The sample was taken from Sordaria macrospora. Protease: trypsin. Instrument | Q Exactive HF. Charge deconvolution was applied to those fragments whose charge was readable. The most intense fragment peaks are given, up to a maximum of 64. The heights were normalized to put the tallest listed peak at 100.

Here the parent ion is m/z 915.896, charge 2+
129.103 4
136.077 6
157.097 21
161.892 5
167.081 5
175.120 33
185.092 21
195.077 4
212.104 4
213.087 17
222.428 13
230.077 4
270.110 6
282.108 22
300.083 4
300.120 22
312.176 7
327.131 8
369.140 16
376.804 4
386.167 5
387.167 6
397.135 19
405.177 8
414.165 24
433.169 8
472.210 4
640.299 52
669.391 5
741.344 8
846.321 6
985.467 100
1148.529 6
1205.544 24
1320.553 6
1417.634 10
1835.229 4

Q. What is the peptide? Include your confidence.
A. SPDNPN[Deamidated]GYPFTPAC[Carbamidomethyl]HR
Certainty: 98%

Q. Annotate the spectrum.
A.
175.120	y1
312.176	y2
472.210	y3
640.299	y5
741.344	y6
985.467	y8
1148.529	y9
1205.544	y10
1417.634	y12
185.092	b2
300.120	b3
414.165	b4
846.321	b8
167.081	b2-H2O
282.108	b3-H2O
397.135	b4-NH3
157.097	a2
386.167	a4
212.104	internal NP
213.087	internal PD
230.077	internal DN
270.110	internal PN[Deamidated]G
327.131	internal PDN
433.169	internal PN[Deamidated]GY
136.077	imm(Y)

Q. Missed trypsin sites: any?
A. None.

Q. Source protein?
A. Secretory phospholipase A2 (SMACR_09519, A0A8S8ZV95), residues 71 to 86.

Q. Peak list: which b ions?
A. b2, b3, b4 and b8.